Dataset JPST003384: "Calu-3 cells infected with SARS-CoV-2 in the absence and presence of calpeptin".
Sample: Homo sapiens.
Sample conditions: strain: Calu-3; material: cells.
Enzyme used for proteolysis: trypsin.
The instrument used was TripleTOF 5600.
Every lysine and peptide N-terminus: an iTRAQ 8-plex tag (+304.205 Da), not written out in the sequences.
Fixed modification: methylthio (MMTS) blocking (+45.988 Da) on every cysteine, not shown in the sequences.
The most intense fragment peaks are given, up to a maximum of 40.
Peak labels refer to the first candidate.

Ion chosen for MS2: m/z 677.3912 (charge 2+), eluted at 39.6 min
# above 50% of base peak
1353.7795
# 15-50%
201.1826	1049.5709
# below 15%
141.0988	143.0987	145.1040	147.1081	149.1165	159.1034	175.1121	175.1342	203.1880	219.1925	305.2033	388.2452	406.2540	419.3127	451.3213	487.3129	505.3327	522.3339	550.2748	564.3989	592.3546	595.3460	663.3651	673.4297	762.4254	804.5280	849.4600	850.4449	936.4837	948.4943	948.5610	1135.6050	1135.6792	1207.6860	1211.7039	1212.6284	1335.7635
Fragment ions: 1353.7795: parent, 849.4600: y8, 762.4254: y7, 505.3327: b2, 592.3546: b3, 673.4297: b4-H2O, 663.3651: y6, 406.2540: b1, 550.2748: y5, 487.3129: b2-H2O, 804.5280: b5
Call: TVSVLNGGFR
Match confidence: 0.90
Other possibilities: none
Elemental formula: C53[13C]7H100N17[15N]O17
Monoisotopic mass: 1352.7719 Da
Bond coverage: 5 of 9
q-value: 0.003
From protein: Thiosulfate sulfurtransferase (TST, Q16762)
Organism: Homo sapiens
Observed mass: 1352.768 Da